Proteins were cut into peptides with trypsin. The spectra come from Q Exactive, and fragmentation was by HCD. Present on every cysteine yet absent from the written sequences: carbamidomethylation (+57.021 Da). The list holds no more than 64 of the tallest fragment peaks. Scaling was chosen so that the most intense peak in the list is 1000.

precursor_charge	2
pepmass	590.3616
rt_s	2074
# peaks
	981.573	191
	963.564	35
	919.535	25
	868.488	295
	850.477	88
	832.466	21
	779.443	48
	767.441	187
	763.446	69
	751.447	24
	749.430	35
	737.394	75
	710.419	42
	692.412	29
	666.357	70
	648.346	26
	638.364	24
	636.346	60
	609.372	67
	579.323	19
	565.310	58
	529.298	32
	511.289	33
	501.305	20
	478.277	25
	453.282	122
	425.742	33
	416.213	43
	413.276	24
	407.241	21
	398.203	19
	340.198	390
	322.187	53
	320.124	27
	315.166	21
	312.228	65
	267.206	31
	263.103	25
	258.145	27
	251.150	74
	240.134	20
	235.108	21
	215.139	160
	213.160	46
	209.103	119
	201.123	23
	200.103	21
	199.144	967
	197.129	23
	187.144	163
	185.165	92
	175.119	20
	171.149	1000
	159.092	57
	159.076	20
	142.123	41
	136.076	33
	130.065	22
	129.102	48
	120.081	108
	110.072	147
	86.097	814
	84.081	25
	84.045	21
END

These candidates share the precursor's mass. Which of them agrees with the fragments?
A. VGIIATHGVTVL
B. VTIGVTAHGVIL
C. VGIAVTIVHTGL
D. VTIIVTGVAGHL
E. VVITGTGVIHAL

E; VVITGTGVIHAL.

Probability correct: 99%
Peak labels:
ion	m/z
imm. L/I	86.097
imm. H	110.072
int(TG)	159.076
a2	171.149
int(VI-28)	185.165
int(IT-28)	187.144
int(IT-18)	197.129
b2	199.144
int(HA)	209.103
int(VI)	213.160
int(IT)	215.139
int(TGV-18)	240.134
int(IH)	251.150
int(TGV)	258.145
b3	312.228
int(GTGV)	315.166
y3-18	322.187
y3	340.198
int(GVIH)	407.241
b4	413.276
y9-18(2+)	425.742
y4	453.282
y6	609.372
y7-18	692.412
y7	710.419
y8-18	749.430
y8	767.441
y9-18	850.477
y9	868.488
y10-18	963.564
y10	981.573